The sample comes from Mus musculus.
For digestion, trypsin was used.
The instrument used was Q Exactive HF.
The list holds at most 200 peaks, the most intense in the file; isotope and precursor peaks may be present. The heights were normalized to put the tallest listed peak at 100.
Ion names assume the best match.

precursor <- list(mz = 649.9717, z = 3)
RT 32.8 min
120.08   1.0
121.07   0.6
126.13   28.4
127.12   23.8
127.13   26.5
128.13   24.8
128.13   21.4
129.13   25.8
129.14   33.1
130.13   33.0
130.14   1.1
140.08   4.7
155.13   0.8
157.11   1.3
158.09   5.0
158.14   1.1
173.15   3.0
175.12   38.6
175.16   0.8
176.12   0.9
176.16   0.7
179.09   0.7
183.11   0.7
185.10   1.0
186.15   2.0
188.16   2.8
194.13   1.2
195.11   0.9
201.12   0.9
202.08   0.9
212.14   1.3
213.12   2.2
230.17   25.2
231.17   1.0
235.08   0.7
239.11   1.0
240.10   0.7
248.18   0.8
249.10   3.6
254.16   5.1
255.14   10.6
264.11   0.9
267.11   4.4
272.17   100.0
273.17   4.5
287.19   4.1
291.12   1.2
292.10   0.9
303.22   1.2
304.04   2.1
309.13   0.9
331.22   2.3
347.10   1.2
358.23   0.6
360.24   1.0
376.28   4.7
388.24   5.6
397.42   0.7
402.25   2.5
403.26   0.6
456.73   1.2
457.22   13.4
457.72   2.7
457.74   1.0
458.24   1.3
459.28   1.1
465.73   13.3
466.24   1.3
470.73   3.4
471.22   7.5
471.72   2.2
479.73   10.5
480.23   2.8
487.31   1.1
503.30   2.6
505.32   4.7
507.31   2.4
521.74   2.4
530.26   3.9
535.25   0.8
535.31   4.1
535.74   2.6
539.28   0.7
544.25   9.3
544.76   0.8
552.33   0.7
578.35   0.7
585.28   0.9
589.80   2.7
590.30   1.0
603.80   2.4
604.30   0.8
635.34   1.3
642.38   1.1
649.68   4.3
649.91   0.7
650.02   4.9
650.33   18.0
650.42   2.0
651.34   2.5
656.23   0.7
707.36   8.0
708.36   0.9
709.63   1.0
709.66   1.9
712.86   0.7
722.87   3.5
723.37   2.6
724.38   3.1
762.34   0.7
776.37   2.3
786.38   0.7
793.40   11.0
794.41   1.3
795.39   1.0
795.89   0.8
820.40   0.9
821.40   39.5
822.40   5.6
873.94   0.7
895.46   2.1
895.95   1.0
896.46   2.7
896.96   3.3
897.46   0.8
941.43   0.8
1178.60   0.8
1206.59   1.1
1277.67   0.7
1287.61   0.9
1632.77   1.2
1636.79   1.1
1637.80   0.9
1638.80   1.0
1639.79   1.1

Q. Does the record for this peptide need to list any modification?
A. Yes. Present: a TMT 6/10/11-plex tag on the N-terminus.

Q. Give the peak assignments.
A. imm(F) (120.08) | reporter ion (126.13) | reporter ion (127.12) | reporter ion (127.13) | reporter ion (128.13) | reporter ion (128.13) | reporter ion (129.13) | reporter ion (129.14) | reporter ion (130.13) | reporter ion (130.14) | y1-H2O (157.11) | y1-NH3 (158.09) | y1 (175.12) | y1 isotope (176.12) | internal SN (202.08) | tag ion (230.17) | tag ion isotope (231.17) | internal HE-CO (239.11) | internal HE-H2O (249.10) | y2-H2O (254.16) | y2-NH3 (255.14) | internal HE (267.11) | y2 (272.17) | y2 isotope (273.17) | b1 (287.19) | internal GNH (309.13) | a2 (360.24) | b2 (388.24) | b7-H2O²⁺ (470.73) | b7-NH3²⁺ (471.22) | b7-NH3²⁺ isotope (471.72) | b7²⁺ (479.73) | b7²⁺ isotope (480.23) | a3 (507.31) | b8-H2O²⁺ (535.25) | b3 (535.31) | b8-NH3²⁺ (535.74) | b8²⁺ (544.25) | b8²⁺ isotope (544.76) | b9-NH3²⁺ (585.28) | b5 (707.36) | b5 isotope (708.36) | y7 (762.34) | a6 (793.40) | a6 isotope (794.41) | b6 (821.40) | b6 isotope (822.40) | b7-NH3 (941.43)

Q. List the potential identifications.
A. {"[+229.1629]-GTFDGNHEVSNSSDPR": "99%"}

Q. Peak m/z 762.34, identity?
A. The ion observed at m/z 762.34 is y7. It represents the last 7 residues (SNSSDPR), charge 1+.